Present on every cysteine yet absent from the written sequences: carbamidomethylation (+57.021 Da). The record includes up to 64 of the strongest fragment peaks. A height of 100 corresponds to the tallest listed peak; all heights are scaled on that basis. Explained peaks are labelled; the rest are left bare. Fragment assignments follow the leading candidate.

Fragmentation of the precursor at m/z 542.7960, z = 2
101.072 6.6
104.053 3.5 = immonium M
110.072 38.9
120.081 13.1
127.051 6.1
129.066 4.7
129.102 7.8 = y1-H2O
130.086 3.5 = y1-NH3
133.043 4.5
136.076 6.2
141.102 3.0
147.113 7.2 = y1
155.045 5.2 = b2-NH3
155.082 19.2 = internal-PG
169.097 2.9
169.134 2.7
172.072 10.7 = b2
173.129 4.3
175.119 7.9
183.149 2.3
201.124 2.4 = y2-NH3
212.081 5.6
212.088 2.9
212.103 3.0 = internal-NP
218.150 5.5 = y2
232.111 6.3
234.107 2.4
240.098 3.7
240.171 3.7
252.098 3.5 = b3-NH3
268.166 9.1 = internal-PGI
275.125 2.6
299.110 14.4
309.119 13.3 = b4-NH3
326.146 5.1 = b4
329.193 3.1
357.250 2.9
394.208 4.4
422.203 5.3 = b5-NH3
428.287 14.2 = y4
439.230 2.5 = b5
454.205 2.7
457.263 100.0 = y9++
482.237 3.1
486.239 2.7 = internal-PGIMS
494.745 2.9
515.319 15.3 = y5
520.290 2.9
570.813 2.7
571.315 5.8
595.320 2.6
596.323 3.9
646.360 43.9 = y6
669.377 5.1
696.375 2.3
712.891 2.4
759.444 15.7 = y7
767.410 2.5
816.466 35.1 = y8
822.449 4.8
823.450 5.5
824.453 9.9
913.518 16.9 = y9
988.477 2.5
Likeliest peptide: GNPGIMSPLAK - 99%
Error: +2.6 ppm | Bonds covered: 8 of 10 | Taxon: Homo sapiens

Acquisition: Organism: Homo sapiens. Recorded for this sample: strain: U2OS; material: cells; method: Q Exactive HF; fraction: F5. Protease: trypsin. Tandem mass spectra were obtained by HCD.